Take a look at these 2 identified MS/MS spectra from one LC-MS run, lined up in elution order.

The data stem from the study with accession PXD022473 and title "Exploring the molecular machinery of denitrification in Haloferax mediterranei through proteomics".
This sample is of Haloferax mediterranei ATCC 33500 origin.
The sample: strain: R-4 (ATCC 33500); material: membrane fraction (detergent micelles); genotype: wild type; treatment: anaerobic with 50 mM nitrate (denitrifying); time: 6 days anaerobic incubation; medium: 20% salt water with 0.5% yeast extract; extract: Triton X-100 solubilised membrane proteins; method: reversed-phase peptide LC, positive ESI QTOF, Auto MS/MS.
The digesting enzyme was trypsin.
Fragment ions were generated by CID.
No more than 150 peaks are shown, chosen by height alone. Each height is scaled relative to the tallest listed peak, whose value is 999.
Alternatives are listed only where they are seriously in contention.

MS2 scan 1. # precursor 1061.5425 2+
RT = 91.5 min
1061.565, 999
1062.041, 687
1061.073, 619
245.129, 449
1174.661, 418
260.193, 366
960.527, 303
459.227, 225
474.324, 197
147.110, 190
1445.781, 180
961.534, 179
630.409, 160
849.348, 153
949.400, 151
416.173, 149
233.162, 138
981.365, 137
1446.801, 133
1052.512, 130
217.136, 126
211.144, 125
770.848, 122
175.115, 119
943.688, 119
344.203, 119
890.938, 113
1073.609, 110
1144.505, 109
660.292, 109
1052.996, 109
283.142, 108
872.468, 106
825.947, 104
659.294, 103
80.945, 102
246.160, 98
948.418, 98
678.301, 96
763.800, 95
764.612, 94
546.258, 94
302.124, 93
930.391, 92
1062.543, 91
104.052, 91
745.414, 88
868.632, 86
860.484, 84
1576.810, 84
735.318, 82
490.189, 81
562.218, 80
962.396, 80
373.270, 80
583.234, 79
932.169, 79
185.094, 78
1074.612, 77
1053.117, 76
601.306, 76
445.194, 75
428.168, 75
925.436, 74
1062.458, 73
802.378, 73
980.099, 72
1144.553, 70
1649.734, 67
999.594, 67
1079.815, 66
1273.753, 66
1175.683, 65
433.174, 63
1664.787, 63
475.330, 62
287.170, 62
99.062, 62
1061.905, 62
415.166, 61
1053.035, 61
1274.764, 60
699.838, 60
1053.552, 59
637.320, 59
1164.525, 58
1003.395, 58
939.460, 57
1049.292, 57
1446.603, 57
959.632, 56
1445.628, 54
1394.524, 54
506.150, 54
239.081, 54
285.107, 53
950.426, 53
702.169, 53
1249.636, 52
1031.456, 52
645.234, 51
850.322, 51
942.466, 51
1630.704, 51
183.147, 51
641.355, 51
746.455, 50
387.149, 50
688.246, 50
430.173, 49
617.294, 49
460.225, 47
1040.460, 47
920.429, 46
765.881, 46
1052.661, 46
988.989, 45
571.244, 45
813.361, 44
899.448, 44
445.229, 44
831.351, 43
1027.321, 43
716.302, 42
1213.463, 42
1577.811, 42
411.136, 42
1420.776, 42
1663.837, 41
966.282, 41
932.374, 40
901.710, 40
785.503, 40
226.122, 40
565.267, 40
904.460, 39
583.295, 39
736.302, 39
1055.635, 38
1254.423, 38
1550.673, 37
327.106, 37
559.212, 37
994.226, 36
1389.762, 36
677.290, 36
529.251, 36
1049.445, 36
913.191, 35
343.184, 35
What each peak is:
147.110: y1
260.193: y2
474.324: y4
630.409: y6
960.527: y9
1073.609: y10
1174.661: y11
1273.753: y12
1445.781: y14
1576.810: y15
1663.837: y16
939.460: y18^2+
245.129: b2
344.203: b3
459.227: b4
546.258: b5
677.290: b6
849.348: b8
948.418: b9
1049.445: b10
659.294: b6-H2O
716.302: b7-H2O
930.391: b9-H2O
1031.456: b10-H2O
1144.553: b11-H2O
1630.704: b16-H2O
217.136: a2
1052.512: precursor-H2O^2+
1053.035: precursor-NH3^2+
433.174: VDSM internal
104.052: immonium M
460.225: b4 13C
475.330: y4 13C
961.534: y9 13C
1074.612: y10 13C
1274.764: y12 13C
1577.811: y15 13C
Potential peptides:
#1 MLVDSMGDVTITNDGVTILK (99%)
Modified residues: none
Chemical formula: C90H156N22O32S2
Theoretical neutral mass: 2121.0697 Da
Share of listed intensity explained: 33%

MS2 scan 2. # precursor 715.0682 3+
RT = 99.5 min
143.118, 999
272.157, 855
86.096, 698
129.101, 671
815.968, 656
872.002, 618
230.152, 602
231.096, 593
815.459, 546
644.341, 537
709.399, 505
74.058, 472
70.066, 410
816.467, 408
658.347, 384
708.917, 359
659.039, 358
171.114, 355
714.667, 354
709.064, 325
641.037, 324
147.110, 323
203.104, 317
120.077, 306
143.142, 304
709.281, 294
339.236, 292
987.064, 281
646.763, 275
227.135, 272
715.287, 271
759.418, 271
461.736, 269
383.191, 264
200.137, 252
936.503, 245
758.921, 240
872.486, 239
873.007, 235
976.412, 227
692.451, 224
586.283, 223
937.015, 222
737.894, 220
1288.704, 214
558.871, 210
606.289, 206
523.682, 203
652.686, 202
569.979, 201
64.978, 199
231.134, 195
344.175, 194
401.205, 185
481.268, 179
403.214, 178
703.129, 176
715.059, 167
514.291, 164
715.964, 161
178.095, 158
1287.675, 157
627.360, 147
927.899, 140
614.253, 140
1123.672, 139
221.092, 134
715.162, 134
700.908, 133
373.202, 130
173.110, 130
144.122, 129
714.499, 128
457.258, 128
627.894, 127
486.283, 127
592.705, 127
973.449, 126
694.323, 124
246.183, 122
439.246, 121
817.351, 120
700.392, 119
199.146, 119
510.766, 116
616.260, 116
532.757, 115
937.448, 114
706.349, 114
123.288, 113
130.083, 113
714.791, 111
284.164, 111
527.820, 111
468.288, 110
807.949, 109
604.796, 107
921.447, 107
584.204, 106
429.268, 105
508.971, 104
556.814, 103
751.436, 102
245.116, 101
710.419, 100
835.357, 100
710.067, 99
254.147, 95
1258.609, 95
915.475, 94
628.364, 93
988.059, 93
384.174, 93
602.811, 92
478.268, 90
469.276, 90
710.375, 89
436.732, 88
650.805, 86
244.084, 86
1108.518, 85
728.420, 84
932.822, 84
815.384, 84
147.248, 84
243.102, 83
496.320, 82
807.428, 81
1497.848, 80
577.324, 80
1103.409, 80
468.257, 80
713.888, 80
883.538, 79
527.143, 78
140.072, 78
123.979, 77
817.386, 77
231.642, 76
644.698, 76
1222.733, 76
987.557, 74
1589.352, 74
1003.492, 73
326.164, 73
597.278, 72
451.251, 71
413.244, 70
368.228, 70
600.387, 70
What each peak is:
147.110: y1
246.183: y2
807.428: y7
921.447: y8
510.766: y9^2+
1287.675: y12
644.341: y12^2+
758.921: y14^2+
815.459: y15^2+
872.002: y16^2+
987.064: y18^2+
171.114: b2
272.157: b3
401.205: b4
514.291: b5
627.360: b6
728.420: b7
1123.672: b11
1222.733: b12
129.101: y1-H2O
344.175: y3-NH3
1003.492: y9-NH3
254.147: b3-H2O
383.191: b4-H2O
710.419: b7-H2O
468.288: b9-H2O^2+
143.118: a2
709.064: precursor-H2O^3+
709.399: precursor-NH3^3+
70.066: immonium P
86.096: immonium L/I
144.122: a2 13C
628.364: b6 13C
759.418: y14^2+ 13C
815.968: y15^2+ 13C
816.467: y15^2+ 13C2
Potential peptides:
#1 GITELITKPGLVNLDFADVK (90%)
Modified residues: none
Chemical formula: C98H163N23O30
Theoretical neutral mass: 2142.1936 Da
Share of listed intensity explained: 38%
From protein: Cell division protein FtsZ (ftsZ, Q9V2S6)
Residues: 231-250